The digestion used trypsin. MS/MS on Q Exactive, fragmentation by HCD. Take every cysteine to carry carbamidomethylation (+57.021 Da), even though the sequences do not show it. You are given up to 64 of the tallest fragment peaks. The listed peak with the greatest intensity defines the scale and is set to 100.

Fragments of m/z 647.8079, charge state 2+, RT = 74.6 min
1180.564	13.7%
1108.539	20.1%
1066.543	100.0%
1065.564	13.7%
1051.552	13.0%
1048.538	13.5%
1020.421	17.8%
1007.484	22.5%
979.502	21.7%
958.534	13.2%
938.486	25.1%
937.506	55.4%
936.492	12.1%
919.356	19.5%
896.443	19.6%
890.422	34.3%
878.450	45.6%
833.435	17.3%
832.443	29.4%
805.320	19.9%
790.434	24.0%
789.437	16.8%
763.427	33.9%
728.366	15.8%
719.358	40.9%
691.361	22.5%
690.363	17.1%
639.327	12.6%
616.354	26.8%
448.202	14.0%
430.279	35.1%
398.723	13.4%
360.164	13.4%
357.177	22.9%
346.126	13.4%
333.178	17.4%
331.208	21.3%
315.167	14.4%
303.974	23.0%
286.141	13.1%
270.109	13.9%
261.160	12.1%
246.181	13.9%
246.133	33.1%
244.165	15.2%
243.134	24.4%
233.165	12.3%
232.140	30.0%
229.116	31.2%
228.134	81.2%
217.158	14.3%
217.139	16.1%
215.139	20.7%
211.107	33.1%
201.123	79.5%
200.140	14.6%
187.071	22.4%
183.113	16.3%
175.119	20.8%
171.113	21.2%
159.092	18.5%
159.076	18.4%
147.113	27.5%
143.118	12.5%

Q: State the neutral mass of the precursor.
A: A neutral mass of 1293.601 Da follows from (m/z − 1.00728) × 2.

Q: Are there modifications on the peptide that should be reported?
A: Nope.

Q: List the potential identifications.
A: GETEDFWVVGR
Reliability: 0.99

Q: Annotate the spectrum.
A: 159.076: a2+ | 159.092: immonium W | 175.119: y1+ | 187.071: b2+ | 232.140: y2+ | 270.109: b3-H2O+ | 331.208: y3+ | 346.126: TED internal | 430.279: y4+ | 616.354: y5+ | 763.427: y6+ | 878.450: y7+ | 1007.484: y8+ | 1108.539: y9+

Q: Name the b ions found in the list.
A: b2.

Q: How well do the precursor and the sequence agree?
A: That is an error of +1.8 ppm, since the calculated m/z is 647.8068.

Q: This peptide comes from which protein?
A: Valine--tRNA ligase, mitochondrial (VARS2, F1N6L1), residues 625 to 635.